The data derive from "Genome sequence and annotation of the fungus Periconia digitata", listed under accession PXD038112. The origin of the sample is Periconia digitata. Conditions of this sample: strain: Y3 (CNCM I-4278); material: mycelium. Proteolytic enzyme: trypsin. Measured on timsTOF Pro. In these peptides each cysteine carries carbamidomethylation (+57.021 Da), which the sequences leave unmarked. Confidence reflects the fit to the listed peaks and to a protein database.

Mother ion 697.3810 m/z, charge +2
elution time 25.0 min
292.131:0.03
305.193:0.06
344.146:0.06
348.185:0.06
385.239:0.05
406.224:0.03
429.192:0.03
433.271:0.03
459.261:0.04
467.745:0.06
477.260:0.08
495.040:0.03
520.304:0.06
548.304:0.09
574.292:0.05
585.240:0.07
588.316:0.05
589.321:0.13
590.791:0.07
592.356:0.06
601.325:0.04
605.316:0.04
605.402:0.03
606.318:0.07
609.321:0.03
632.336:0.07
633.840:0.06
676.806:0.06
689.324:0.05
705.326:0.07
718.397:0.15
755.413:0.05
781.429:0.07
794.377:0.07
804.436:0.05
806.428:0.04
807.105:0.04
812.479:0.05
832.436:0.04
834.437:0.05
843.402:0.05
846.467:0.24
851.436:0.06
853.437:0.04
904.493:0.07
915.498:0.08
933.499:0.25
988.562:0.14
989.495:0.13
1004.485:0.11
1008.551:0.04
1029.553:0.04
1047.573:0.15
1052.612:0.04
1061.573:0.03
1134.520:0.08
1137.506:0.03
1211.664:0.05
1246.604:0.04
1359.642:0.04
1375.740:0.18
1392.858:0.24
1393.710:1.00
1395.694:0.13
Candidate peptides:
1. LAYLSQQLATSAK (confidence 0.99)
Intensity explained: 25%; Bond coverage: 8 of 12; From protein: TATA element modulatory factor 1 TATA binding domain-containing protein (PDIGIT_LOCUS7282, A0A9W4UH64); Species: Periconia digitata; Stretches of unproven order: L1-A2, T10-K13
What each peak is: 406.224: y4 | 477.260: y5 | 718.397: y7 | 846.467: y8 | 933.499: y9 | 605.316: y11++ | 348.185: b3 | 548.304: b5 | 804.436: b7 | 988.562: b9 | 459.261: y5-H2O | 915.498: y9-H2O | 1029.553: y10-NH3 | 632.336: y12-NH3++ | 520.304: a5